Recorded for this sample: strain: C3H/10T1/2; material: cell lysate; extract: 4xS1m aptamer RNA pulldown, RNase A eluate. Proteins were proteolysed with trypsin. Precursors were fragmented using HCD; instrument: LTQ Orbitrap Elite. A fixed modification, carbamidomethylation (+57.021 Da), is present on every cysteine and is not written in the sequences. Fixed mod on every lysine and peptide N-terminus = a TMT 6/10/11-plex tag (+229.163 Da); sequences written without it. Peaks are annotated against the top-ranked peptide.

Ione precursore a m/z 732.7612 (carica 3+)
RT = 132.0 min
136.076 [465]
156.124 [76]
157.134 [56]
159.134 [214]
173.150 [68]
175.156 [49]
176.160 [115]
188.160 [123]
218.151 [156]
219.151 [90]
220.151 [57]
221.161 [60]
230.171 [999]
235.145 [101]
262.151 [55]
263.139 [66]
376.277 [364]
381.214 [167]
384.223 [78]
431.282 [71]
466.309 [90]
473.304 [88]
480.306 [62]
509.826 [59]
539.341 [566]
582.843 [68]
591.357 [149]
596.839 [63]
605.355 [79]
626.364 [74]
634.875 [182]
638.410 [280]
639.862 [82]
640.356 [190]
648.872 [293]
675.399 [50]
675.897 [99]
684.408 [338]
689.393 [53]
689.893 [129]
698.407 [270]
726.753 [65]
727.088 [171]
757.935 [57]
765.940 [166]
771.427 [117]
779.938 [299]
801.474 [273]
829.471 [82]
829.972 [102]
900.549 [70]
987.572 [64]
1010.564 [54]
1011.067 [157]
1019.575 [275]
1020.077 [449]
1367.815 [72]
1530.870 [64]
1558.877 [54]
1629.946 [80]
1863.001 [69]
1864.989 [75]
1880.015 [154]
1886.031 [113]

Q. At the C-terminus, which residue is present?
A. The residue is lysine (K).

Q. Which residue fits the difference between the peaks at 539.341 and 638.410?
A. Difference 99.069, in line with valine (V) (residue mass 99.068).

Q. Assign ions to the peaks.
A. y1 (376.28), y2 (539.34), y3 (638.41), y4 (801.47), y5 (900.55), y6 (987.57), b2 (473.30), b4 2+ (480.31), b6 2+ (605.36), b7 2+ (648.87), b8 2+ (698.41), b9 (1558.88), b9 2+ (779.94), b10 2+ (829.47), b6-NH3 2+ (596.84), b7-H2O 2+ (639.86), b7-NH3 2+ (640.36), b8-NH3 2+ (689.89), b9-NH3 2+ (771.43), a9 (1530.87), parent-H2O 3+ (726.75), parent-NH3 3+ (727.09), internal VY-CO (235.15), internal VY (263.14), Y immonium (136.08), intact tag (230.17), b10 2+ isotope (829.97)

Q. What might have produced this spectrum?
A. SRKESYSVYVYK
Posterior probability: 99%